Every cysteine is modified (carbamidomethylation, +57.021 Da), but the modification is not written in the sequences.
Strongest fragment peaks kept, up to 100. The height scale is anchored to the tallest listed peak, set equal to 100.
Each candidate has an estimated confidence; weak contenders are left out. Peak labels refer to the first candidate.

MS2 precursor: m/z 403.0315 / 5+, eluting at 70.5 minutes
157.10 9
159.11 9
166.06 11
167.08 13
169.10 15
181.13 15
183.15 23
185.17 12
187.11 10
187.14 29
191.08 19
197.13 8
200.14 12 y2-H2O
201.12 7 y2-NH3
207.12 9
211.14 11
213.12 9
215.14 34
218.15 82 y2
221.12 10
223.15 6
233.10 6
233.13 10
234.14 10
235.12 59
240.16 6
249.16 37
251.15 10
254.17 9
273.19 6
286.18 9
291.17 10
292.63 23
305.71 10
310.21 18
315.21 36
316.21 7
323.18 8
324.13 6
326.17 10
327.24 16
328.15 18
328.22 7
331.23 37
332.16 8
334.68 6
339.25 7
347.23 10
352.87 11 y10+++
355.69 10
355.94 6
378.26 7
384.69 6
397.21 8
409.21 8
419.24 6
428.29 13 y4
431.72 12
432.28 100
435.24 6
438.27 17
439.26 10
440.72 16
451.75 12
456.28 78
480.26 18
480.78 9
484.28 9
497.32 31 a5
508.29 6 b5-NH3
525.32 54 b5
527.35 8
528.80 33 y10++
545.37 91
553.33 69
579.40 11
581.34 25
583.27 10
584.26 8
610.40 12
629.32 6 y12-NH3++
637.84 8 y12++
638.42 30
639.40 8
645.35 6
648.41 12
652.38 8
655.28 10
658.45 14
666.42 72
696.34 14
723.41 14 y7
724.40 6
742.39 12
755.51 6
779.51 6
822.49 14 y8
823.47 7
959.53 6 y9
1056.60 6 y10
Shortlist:
#1 GTRPLLVSMPHVGTHLPAK [very likely, 90%]
Calculated monoisotopic mass: 2010.1197 Da
Explained intensity: 17%
Protein: N-Formylglutamate amidohydrolase (hutG1, Q1LJF3)
Location: 15-33
Species: Cupriavidus metallidurans
Residues whose order the peaks leave open: G1-L5, L6-V7, S8-M9, G13-H15, L16-P17, A18-K19

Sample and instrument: organism=Cupriavidus metallidurans CH34. Experimental condition: medium: Tris-buffered mineral salt medium with sodium gluconate. Enzyme: trypsin. Spectra were acquired by HCD fragmentation; the instrument was Orbitrap Exploris 480.